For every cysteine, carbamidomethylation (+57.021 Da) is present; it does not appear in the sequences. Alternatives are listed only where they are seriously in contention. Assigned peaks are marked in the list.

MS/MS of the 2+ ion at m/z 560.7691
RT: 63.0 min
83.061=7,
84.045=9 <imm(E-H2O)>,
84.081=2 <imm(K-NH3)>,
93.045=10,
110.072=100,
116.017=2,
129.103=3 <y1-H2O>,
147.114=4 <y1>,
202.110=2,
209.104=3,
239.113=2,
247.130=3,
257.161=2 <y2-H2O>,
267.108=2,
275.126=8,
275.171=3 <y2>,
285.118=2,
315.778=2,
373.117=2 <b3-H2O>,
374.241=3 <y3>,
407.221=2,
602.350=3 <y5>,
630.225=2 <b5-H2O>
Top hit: ENM(ox)QEVVQK
Confidence: 90%
Modifications: oxidation on M3
Chemical formula: C45H77N13O18S
Monoisotopic mass: 1119.5230 Da
Precursor error: +0.6 ppm
Share of listed intensity explained: 18%
Cleavages seen: 4 of 8
Observed mass: 1119.524 Da
Residues whose order the peaks leave open: E1-Q4, E5-V6

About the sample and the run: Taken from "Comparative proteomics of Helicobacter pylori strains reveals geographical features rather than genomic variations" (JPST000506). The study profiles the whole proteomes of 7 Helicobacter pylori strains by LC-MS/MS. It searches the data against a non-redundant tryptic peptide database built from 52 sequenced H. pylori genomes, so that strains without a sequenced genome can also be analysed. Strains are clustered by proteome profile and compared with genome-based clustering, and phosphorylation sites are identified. Experimental condition: organism: Helicobacter pylori. Enzymatic digestion was performed using trypsin.